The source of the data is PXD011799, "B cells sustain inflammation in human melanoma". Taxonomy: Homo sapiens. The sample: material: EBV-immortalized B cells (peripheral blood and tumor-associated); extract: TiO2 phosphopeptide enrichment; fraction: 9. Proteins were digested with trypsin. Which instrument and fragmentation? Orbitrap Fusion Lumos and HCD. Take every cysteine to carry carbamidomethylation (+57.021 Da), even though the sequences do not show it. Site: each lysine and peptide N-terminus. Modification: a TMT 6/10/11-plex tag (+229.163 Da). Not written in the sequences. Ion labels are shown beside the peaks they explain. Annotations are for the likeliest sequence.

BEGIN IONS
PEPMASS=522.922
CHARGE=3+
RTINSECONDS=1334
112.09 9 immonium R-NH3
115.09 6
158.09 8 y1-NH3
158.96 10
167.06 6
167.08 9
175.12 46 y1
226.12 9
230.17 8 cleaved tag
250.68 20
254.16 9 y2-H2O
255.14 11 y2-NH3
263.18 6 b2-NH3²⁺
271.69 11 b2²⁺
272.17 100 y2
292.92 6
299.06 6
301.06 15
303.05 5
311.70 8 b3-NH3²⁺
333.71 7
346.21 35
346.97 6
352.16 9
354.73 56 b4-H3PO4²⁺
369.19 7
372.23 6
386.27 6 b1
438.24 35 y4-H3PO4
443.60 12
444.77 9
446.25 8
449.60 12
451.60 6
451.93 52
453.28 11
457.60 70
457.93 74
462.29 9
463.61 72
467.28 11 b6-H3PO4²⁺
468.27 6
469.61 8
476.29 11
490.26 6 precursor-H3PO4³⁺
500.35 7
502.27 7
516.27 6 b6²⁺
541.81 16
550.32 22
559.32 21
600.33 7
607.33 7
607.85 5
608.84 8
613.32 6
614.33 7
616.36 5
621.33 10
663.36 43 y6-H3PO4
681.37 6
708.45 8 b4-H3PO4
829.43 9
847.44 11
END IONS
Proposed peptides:
* RRPS(+79.97)PQPS(+79.97)PR [0.99]
PTMs: phosphorylation on S4 and phosphorylation on S8; Formula: C57[13C]4H106N21[15N]O22P2; Calculated monoisotopic mass: 1565.7432 Da; Matched intensity: 36%; Bonds covered: 5 of 9; From protein: Serine/arginine repetitive matrix protein 2 (SRRM2, Q9UQ35); Taxon: Homo sapiens; Observed mass: 1565.744 Da; Order taken from the database: P3-Q6, P7-S8